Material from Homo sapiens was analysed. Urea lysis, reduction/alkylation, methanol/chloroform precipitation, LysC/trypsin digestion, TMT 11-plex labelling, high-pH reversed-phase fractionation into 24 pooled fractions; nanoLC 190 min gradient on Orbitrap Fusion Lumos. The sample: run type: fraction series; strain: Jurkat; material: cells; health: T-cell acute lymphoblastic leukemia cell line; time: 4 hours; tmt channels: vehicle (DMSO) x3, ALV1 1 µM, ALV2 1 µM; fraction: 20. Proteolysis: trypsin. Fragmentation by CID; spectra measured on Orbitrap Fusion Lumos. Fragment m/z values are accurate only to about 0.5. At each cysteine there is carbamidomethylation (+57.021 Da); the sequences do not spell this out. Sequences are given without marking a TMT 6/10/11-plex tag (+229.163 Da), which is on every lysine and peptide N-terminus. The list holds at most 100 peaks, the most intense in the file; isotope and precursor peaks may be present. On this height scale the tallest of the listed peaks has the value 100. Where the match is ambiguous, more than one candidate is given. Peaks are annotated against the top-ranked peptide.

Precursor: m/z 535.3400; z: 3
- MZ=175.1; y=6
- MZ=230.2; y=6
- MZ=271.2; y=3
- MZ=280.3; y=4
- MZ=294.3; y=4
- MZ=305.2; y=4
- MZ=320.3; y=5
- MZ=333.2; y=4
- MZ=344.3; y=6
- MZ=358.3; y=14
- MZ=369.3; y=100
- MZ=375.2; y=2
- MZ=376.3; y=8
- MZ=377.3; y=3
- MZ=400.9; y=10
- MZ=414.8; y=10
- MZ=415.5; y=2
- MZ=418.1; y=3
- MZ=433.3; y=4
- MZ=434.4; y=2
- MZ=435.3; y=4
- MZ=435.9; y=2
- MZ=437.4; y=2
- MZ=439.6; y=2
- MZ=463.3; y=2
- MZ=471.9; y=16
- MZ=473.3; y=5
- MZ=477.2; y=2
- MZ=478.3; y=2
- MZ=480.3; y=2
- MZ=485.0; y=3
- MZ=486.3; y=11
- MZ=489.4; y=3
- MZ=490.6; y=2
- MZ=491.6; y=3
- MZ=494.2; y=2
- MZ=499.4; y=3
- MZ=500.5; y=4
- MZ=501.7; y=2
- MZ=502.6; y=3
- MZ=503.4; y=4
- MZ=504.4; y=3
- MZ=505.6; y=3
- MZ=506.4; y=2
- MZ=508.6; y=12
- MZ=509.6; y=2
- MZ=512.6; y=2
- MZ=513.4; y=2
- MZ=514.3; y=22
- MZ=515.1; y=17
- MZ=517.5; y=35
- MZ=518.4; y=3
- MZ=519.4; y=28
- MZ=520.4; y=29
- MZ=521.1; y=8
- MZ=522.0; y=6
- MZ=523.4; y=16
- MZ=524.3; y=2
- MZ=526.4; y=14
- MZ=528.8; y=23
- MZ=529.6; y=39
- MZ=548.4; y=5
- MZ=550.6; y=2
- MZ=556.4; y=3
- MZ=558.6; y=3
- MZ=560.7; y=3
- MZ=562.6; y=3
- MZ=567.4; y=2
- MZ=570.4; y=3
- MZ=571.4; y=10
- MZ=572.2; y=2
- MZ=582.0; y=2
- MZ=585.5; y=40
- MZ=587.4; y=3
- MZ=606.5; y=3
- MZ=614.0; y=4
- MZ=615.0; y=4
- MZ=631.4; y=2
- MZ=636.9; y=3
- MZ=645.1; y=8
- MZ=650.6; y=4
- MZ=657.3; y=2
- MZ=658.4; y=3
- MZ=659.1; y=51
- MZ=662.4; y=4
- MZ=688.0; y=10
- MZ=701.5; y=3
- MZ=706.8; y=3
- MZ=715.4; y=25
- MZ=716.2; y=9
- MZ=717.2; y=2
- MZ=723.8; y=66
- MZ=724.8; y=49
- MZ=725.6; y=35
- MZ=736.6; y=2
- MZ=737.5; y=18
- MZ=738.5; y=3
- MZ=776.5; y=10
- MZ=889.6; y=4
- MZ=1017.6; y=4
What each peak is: y_1 (175.1), y_3 (435.3), y_4 (548.4), y_5 (662.4), y_6 (776.5), y_7 (889.6), y_8 (1017.6), b_1 (587.4), b_2^2+ (358.3), b_3^2+ (414.8), b_4^2+ (471.9), b_5^2+ (528.8), b_6^2+ (585.5), b_7^2+ (659.1), b_2 or b_8^2+ (715.4), precursor-H2O^3+ (529.6)
Match: KQINNIFLR [0.99]
Monoisotopic mass: 1602.9975 Da